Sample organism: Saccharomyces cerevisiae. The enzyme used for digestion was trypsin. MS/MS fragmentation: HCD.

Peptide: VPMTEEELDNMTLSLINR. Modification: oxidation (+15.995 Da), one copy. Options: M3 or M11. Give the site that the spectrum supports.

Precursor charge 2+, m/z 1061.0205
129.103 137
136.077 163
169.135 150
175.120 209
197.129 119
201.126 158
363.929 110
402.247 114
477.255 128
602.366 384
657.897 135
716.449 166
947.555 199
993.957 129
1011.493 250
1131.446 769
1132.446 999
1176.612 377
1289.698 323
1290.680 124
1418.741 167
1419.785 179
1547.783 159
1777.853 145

Putting the modification on M3 matches y10 at 1176.612, y11 at 1289.698 and y12 at 1418.741; putting it on M11 does not. The modification is assigned to M3: VPM[Oxidation]TEEELDNMTLSLINR.

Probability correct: 99%
Peak assignments:
169.135  a2
175.120  y1
197.129  b2
201.126  internal LS
402.247  y3
602.366  y5
1011.493  y17^2
1176.612  y10
1289.698  y11
1418.741  y12
1547.783  y13